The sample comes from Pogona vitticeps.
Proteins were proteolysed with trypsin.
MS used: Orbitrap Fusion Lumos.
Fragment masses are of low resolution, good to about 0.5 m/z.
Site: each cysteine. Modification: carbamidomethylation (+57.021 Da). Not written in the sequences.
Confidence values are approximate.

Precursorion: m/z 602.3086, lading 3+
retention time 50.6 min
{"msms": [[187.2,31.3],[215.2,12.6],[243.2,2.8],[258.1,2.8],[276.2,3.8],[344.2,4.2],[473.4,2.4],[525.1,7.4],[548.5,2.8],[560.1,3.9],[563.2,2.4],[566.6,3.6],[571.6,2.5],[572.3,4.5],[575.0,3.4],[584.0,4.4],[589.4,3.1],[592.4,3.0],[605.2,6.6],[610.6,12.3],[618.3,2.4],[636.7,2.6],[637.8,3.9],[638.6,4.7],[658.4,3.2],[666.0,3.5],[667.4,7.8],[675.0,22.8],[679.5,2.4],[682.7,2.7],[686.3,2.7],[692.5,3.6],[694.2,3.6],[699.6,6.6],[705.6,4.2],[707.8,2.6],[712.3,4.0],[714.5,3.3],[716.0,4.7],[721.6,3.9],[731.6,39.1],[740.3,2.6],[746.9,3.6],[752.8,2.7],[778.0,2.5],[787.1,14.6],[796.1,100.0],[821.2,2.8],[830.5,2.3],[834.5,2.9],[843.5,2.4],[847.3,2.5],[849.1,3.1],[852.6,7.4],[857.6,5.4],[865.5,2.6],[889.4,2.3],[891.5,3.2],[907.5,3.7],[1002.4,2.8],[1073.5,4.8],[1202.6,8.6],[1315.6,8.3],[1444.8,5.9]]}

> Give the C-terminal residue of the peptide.
Lysine, symbol K.

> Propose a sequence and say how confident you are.
TLEIEATRGMNEALEK
Confidence in the match: 99%

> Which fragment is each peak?
187.2 a(2)
215.2 b(2)
258.1 y(2)-H2O
276.2 y(2)
344.2 b(3)
572.3 y(5)-NH3
575.0 y(10) 2+
589.4 y(5)
610.6 y(11) 2+
675.0 y(12) 2+
686.3 y(6)-NH3
731.6 y(13) 2+
787.1 y(14)-H2O 2+
796.1 y(14) 2+
834.5 y(7)
852.6 y(15) 2+
891.5 y(8)
1202.6 y(11)-NH3